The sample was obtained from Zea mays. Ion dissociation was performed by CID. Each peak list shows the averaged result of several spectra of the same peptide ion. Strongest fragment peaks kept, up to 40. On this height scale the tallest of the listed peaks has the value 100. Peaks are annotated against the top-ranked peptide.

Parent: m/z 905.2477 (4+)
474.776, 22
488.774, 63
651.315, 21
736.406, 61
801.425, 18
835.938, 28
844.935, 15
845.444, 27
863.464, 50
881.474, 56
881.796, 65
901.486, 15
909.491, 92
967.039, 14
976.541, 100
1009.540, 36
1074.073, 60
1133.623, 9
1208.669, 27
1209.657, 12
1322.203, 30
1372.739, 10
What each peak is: 909.491: y16++ | 1009.540: y18++ +SI | 1074.073: y19++ +E | 1208.669: y22++ +GLV | 881.474: y24+++ +PE | 651.315: b6+ | 863.464: b8+ +VL | 976.541: b9+ +I | 488.774: b9++ | 1372.739: b13+ | 736.406: b14++ +V | 845.444: b8-H2O+ | 835.938: b16-NH3++ | 881.796: y24+++ iso1
Suggested sequence: DKNHGVVLIPEGLVESIPELYALLQEIHGLHGK - 90%